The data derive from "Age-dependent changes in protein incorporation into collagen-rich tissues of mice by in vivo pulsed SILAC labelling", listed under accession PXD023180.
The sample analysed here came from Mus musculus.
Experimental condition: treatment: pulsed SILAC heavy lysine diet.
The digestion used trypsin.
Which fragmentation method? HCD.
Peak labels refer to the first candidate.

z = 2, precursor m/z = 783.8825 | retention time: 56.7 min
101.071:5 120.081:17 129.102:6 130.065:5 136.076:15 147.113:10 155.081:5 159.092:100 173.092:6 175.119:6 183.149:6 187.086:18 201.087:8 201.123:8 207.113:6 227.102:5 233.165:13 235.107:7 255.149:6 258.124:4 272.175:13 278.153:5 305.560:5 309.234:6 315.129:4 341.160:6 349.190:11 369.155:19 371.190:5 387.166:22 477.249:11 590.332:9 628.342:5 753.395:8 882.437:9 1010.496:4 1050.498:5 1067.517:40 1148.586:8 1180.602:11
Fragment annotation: 147.11 y1, 278.15 y2, 349.19 y3, 477.25 y4, 590.33 y5, 753.40 y6, 882.44 y7, 1010.50 y8, 1067.52 y9, 1180.60 y10, 201.09 b2, 387.17 b3, 129.10 y1-H2O, 1050.50 y9-NH3, 369.16 b3-H2O, 173.09 a2, 258.12 internal AW, 315.13 internal GQE, 101.07 Q immonium, 136.08 Y immonium, 159.09 W immonium
Best match: EAWLGQEYLQAMK
Chance of being right: 0.99
Calculated mass: 1565.7548 Da | Matched intensity: 68% | Cleavages seen: 11 of 12 | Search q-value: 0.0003 | Protein match: Melanotransferrin (Meltf, Q9R0R1) | Protein positions: 341-353 | Species: Mus musculus | Termini: one end was not made by the enzyme | Order not shown by the fragments: E1-A2